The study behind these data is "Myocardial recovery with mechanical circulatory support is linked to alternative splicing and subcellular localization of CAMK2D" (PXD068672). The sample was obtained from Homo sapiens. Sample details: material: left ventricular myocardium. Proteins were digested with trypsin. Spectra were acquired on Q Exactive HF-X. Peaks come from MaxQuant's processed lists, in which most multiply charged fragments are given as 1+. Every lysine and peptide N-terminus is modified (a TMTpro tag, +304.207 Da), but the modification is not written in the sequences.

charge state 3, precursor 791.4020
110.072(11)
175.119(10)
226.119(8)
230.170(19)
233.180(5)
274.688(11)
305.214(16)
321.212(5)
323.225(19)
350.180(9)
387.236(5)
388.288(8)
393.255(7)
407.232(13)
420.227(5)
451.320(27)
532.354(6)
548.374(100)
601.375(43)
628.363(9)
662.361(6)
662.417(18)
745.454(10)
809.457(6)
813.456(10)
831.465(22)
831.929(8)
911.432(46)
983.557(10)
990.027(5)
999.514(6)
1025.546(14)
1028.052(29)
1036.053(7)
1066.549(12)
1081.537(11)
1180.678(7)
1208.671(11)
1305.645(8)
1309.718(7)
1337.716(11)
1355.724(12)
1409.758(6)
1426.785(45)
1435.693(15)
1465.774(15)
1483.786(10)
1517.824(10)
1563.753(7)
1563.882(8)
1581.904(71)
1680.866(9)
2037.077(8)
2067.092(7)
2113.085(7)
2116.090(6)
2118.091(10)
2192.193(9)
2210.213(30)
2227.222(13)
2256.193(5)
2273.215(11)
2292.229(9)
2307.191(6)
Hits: {"ARS(ph)PDLGPQEQM(ox)NPK": 0.99}
PTMs: phosphorylation on S3 and oxidation on M12
Elemental formula: C85[13C]14H165N24[15N]4O34PS
Explained intensity: 45%
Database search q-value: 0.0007
Species: Homo sapiens
Precursor neutral mass: 2371.184 Da
Residues whose order the peaks leave open: A1-R2, P4-D5, L6-G7, P8-Q9
Identified fragments: 226.12 (internal PQ) | 274.69 (y2++) | 305.21 (intact tag) | 350.18 (b3++) | 407.23 (b5-H3PO4++) | 451.32 (y1) | 532.35 (b2) | 548.37 (y2) | 601.38 (b3-H3PO4) | 662.42 (y3) | 745.45 (y4-CH4SO) | 809.46 (y4) | 813.46 (b5-H3PO4) | 911.43 (b5) | 983.56 (b7-H3PO4) | 1066.55 (y6) | 1081.54 (b7) | 1208.67 (b9-H3PO4) | 1337.72 (b10-H3PO4) | 1435.69 (b10) | 1465.77 (b11-H3PO4) | 1563.75 (b11)